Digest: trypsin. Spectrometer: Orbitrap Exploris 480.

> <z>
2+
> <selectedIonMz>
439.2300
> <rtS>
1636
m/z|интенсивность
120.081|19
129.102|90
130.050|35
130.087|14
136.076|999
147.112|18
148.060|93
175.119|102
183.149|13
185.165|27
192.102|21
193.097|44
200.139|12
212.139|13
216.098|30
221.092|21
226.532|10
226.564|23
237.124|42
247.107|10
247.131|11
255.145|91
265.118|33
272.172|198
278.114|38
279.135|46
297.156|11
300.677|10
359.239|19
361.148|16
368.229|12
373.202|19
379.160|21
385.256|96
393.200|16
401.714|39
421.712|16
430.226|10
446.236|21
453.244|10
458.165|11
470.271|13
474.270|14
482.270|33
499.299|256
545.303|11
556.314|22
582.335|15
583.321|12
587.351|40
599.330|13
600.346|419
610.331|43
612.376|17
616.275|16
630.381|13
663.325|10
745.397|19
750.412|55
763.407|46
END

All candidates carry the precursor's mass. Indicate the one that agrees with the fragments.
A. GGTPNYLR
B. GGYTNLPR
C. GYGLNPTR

B, i.e. GGYTNLPR.

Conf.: firm
Labelled peaks:
- immonium Y, 136.076
- y1, 175.119
- int GY-CO, 193.097
- int TN, 216.098
- int GY, 221.092
- int YT-CO, 237.124
- int YT-H2O, 247.107
- y2-NH3, 255.145
- int YT, 265.118
- y2, 272.172
- b3, 278.114
- y5++, 300.677
- b4-H2O, 361.148
- y3-NH3, 368.229
- y6-H2O++, 373.202
- b4, 379.160
- y3, 385.256
- y7-H2O++, 401.714
- prec-H2O++, 430.226
- y4-NH3, 482.270
- y4, 499.299
- y5-H2O, 582.335
- y5-NH3, 583.321
- y5, 600.346
- y6-H2O, 745.397
- y6, 763.407
Probable second peptide in the scan: KYLDIAR (2+), giving y3 359.239, y4 474.270, y5 587.351, y6 750.412